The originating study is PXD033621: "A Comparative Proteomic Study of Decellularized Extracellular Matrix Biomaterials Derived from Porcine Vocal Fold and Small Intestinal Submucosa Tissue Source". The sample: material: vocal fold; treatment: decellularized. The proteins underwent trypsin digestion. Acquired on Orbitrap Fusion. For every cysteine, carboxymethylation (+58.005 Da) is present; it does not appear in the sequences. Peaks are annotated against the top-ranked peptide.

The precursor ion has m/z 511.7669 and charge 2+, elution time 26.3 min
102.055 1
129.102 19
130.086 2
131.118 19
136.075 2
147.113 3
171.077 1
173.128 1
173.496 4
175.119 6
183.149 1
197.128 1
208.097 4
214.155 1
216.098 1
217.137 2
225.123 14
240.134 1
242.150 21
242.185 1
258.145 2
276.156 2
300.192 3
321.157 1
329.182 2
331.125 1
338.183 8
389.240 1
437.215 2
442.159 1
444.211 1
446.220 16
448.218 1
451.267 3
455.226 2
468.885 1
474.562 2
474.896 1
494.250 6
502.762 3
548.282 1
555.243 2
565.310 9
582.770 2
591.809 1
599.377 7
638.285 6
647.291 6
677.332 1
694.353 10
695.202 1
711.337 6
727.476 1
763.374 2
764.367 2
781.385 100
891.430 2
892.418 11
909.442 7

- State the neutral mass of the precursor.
  1021.519 Da [(m/z − 1.00728) × 2].

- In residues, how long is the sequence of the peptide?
  A total of 8 residues.

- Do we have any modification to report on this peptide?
  Modifications to report: none.

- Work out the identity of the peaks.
  y1 +R 175.119, y2 +Y 338.183, y3 +L 451.267, y4 +N 565.310, y5 +E 694.353, y6 +S 781.385, y7 +Q 909.442, y7²⁺ 455.226, b2 +LQ 242.150, b3 +S 329.182, y2-NH3 321.157, y4-NH3 548.282, y5-NH3 677.332, y6-H2O 763.374, y7-H2O 891.430, y7-NH3 892.418, y7-H2O²⁺ 446.220, b2-NH3 225.123, b5-NH3 555.243, a2 214.155, precursor-H2O²⁺ 502.762, internal QS 216.098, internal SEN 331.125, internal SENL 444.211, imm(E) 102.055, imm(Y) 136.075

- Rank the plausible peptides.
  LQSENLYR (secure, 99%)

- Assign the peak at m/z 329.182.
  You are looking at b3 at m/z 329.182, which corresponds to the first 3 residues (LQS), charge 1+.

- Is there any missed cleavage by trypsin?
  It has none.